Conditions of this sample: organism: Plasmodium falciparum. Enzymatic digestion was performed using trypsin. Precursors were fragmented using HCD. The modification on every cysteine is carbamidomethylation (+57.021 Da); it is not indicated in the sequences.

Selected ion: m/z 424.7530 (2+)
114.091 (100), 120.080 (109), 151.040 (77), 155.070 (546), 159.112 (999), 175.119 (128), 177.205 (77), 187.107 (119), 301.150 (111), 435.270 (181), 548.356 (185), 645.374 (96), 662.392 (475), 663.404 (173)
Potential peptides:
1. SVNLFLR [probable]
Theoretical neutral mass: 847.4916 Da
Intensity explained: 71%
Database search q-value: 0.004
Measured neutral mass: 847.491 Da
Peak annotations:
m/z 175.119: y1
m/z 435.270: y3
m/z 548.356: y4
m/z 662.392: y5
m/z 187.107: b2
m/z 301.150: b3
m/z 645.374: y5-NH3
m/z 159.112: a2
m/z 120.080: imm F